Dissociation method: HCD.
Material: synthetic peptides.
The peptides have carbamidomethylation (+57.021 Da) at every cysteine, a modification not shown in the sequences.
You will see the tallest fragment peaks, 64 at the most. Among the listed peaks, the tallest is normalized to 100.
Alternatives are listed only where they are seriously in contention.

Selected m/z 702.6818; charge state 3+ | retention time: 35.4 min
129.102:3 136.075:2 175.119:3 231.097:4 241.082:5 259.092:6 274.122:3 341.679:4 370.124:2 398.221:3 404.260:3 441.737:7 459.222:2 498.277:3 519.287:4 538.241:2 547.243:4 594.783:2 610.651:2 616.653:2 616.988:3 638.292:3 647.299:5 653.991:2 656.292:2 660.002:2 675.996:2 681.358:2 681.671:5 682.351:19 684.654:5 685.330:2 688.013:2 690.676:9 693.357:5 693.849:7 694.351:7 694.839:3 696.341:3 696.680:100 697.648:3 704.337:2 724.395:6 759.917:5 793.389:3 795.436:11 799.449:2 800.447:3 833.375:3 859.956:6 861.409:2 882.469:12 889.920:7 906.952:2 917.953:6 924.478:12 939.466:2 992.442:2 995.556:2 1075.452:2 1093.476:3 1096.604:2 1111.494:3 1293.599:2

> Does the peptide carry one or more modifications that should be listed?
Modifications to report: none.

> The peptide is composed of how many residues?
Length: 18 residues.

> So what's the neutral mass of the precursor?
Neutral mass = 3 × (m/z − 1.00728) = 2105.024 Da.

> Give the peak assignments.
175.119 y1; 404.260 y3; 519.287 y4; 682.351 y5; 341.679 y5^2; 795.436 y6; 398.221 y6^2; 882.469 y7; 441.737 y7^2; 995.556 y8; 498.277 y8^2; 1096.604 y9; 724.395 y12^2; 759.917 y13^2; 859.956 y15^2; 924.478 y16^2; 616.653 y16^3; 259.092 b2; 1111.494 b10; 241.082 b2-H2O; 370.124 b3-H2O; 992.442 b9-H2O; 1093.476 b10-H2O; 547.243 b10-H2O^2; 1293.599 b12-H2O; 647.299 b12-H2O^2; 231.097 a2; 696.680 precursor-H2O^3; 136.075 imm Y; 616.988 y16^3 isotope

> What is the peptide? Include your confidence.
EEEEAAHTLTISIYDTKR (99%)